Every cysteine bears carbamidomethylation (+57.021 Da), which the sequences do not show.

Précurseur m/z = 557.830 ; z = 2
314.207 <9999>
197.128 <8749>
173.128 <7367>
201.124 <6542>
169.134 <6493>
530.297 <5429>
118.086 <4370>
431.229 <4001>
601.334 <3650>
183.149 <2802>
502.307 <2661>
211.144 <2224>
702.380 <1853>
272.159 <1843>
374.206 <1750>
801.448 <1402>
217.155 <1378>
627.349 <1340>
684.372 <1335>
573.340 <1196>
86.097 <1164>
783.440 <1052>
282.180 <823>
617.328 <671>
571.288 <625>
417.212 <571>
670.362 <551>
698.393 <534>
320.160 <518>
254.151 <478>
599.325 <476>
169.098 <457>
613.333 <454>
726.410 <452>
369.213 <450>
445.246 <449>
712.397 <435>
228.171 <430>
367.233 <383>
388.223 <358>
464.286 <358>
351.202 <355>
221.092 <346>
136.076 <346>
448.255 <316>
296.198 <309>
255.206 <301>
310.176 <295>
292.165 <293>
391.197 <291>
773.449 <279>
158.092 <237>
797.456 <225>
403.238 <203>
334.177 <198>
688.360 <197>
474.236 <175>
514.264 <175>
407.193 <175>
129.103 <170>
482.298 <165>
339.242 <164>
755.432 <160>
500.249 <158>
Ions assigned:
86.097 immonium L/I
118.086 y1
136.076 immonium Y
169.098 internal-AP
169.134 internal-VP-28
173.128 a2
183.149 internal-PI-28
197.128 internal-VP
201.124 b2
211.144 internal-PI
217.155 y2
221.092 internal-YG
254.151 b3-18
272.159 b3
282.180 internal-IAP
296.198 y3-18
314.207 y3
320.160 internal-YGV
334.177 internal-IYG
351.202 b4-18
369.213 b4
374.206 internal-PIY
417.212 internal-YGVP
431.229 internal-PIYG
445.246 internal-APIY
464.286 b5-18
482.298 b5
530.297 internal-PIYGV
627.349 b6-18
684.372 b7-18
702.380 b7
783.440 b8-18
801.448 b8
Assignment: SIAPIYGVPVV
Confidence: secure
Other possibilities: none found
Modified residues: none
Formula: C54H87N11O14
Share of listed intensity explained: 82%
Cleavages seen: 8 of 10
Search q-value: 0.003
Specificity: one end was not made by the enzyme
Order taken from the database: S1-I2, Y6-G7

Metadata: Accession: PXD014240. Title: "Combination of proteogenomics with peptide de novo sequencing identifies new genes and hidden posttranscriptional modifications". In terms of species, the sample is from Sordaria macrospora. Digestion enzyme: trypsin.